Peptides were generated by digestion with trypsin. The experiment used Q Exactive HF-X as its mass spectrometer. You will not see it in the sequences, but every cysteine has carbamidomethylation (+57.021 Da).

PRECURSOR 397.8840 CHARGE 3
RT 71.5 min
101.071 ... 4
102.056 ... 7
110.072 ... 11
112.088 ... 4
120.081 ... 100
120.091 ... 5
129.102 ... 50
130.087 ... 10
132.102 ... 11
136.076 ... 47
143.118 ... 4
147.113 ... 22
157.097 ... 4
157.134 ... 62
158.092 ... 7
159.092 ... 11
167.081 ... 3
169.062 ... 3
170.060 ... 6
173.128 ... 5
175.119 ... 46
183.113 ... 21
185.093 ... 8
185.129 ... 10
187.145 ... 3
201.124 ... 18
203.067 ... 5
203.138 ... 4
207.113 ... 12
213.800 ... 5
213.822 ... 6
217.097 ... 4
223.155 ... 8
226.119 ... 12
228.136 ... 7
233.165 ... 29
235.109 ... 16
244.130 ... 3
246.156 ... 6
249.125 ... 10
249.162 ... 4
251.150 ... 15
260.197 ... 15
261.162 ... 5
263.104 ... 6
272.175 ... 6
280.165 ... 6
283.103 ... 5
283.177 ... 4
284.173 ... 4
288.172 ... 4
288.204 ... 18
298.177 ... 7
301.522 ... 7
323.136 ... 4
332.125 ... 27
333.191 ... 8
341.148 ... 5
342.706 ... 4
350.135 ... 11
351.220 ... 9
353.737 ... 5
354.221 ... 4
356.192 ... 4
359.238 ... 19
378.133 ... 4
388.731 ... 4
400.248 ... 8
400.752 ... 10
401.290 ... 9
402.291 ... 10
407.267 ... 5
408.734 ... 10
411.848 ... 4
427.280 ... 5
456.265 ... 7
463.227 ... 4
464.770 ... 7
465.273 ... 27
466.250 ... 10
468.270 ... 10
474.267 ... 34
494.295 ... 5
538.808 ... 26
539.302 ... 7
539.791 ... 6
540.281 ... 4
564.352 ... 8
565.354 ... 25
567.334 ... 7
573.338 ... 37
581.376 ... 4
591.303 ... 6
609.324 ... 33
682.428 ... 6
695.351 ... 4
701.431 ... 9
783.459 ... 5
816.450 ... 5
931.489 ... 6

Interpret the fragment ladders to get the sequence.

For the precursor at m/z 397.8840 in charge state 3+, the neutral mass is 1190.630 Da.

y series, C-terminal end first, starting from the mass of water plus a proton (19.018):
y1 175.119: +156.101 = R
y2 246.156: +71.037 = A
y3 359.238: +113.082 = L/I
y4 474.267: +115.029 = D
y5 573.338: +99.071 = V
y6 701.431: +128.093 = K
y7 816.450: +115.019 = D
y8 931.489: +115.039 = D
From the last y ion to the intact peptide (MH+): 260.15 = a mass that would fit F + L/I

These steps get as far as <gap 260.15>DDKVDLAR, leaving the gaps open. Mass does not tell L from I, so L stands for either.

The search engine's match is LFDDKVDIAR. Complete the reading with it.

260.15 = LF (calculated 260.152)
Total: 1190.630 Da calculated, 1190.630 Da from the precursor.

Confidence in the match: near certain
Ions assigned: 175.12 is y1; 246.16 is y2; 359.24 is y3; 474.27 is y4; 573.34 is y5; 701.43 is y6; 351.22 is y6(2+); 816.45 is y7; 408.73 is y7(2+); 931.49 is y8; 466.25 is y8(2+); 539.79 is y9(2+); 261.16 is b2; 158.09 is y1-17; 456.27 is y4-18; 342.71 is y6-17(2+); 233.17 is a2; 378.13 is internal FDD; 112.09 is imm R-17; 120.08 is imm F